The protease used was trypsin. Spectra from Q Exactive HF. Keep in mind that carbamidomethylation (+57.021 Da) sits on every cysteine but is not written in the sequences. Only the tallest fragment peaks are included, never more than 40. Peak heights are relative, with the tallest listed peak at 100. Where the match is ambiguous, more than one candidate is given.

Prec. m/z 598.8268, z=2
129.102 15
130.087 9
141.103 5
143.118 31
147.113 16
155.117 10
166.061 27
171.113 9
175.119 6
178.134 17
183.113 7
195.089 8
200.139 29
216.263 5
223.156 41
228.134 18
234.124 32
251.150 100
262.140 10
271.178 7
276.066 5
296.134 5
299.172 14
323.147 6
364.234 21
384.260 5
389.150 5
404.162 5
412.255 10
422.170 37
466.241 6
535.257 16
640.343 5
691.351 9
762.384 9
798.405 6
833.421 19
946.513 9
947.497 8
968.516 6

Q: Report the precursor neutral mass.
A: Neutral mass = 2 × (m/z − 1.00728) = 1195.639 Da.

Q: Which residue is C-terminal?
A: Lysine (K)

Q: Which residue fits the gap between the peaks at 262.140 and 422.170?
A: The spacing comes out at 160.030. That corresponds to cysteine (C) with carbamidomethylation, residue mass 160.031.

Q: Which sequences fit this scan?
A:
#1 LHIAAGVICDK - very strong, 99%

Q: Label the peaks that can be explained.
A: 251.150 b2 | 223.156 a2 | 422.170 y3 | 364.234 b3 | 833.421 y8 | 228.134 internal AGV | 535.257 y4 | 147.113 y1 | 129.102 y1-H2O | 299.172 internal AAGV | 262.140 y2 | 130.087 y1-NH3 | 762.384 y7 | 691.351 y6 | 946.513 y9 | 276.066 internal CD | 389.150 internal ICD | 404.162 y3-H2O

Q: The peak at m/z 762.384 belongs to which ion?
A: m/z 762.384 is labelled y7, which refers to the last 7 residues (AGVICDK), charge 1+.

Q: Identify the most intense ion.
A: That peak, m/z 251.150, is b2: the first 2 residues (LH), charge 1+.

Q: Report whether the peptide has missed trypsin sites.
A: No missed sites.